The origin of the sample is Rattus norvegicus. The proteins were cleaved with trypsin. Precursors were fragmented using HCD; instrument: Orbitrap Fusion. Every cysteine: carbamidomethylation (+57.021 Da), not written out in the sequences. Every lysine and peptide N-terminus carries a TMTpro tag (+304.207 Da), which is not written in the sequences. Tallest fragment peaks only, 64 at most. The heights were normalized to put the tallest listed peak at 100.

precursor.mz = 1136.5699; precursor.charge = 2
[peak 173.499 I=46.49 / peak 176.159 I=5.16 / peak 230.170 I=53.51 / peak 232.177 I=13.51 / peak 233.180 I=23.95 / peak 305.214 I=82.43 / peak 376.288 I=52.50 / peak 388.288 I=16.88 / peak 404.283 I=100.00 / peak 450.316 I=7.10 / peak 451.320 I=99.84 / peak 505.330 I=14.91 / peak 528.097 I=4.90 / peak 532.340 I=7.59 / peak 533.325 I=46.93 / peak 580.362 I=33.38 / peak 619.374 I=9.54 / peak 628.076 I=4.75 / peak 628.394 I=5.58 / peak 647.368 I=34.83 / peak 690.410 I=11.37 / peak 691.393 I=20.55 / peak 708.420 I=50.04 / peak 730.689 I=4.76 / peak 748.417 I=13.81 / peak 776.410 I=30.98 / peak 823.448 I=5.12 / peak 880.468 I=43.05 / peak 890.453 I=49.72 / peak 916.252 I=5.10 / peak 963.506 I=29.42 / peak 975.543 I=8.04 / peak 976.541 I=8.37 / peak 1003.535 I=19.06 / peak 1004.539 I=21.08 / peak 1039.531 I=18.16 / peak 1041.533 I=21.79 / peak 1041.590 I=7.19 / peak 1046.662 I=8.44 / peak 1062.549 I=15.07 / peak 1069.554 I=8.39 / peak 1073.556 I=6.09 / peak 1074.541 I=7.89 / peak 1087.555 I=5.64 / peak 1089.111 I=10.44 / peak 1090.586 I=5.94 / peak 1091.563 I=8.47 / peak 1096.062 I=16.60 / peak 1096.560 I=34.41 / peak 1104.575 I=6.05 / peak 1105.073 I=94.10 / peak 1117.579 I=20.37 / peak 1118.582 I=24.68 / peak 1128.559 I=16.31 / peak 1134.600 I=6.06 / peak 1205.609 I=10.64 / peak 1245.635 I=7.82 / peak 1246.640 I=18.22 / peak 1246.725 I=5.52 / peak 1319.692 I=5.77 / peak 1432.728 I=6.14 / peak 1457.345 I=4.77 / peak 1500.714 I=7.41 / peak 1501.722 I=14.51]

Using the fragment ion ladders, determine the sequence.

A neutral mass of 2271.125 Da follows from the precursor at m/z 1136.5699 with charge 2+.

y ions, from the C-terminus, starting at water plus a proton (19.018):
y1 451.320: +432.302 = K(+304.21)
y2 580.362: +129.042 = E
y3 708.420: +128.058 = Q
y4 823.448: +115.028 = D
y5 880.468: +57.020 = G
Last y ion to whole peptide (MH+): 1391.66 = an open gap

b ladder, starting at 1.007 for a proton, read from the N-terminus:
b1 404.283: +403.276 = V with the terminal +304.21
b2 533.325: +129.042 = E
b3 647.368: +114.043 = N
b4 776.410: +129.042 = E
b5 890.453: +114.043 = N
b6 1003.535: +113.082 = L/I
b7 1117.579: +114.044 = N
b8 1245.635: +128.056 = Q

Across the two ladders, b 1245.635 to the complement of y 880.468: 147.04 = M(+15.99)

We match the spectrum to VENENLNQM[+15.9949]GDQEK, calculated mass 2271.130 Da. These steps cannot tell L from I.

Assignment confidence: high
Matched peaks:
cleaved tag	305.214
a1	376.288
b1	404.283
y1	451.320
a2	505.330
b2	533.325
y2	580.362
a3	619.374
b3	647.368
y3-H2O	690.410
y3-NH3	691.393
y3	708.420
a4	748.417
b4	776.410
y4	823.448
y5	880.468
b5	890.453
y6-CH4SO	963.506
a6	975.543
a6 isotope	976.541
b6	1003.535
b6 isotope	1004.539
y7-CH4SO	1091.563
precursor-CH4SO 2+	1104.575
b7	1117.579
b7 isotope	1118.582
y8-CH4SO	1205.609
b8	1245.635
y10-CH4SO	1432.728
b11-CH4SO	1500.714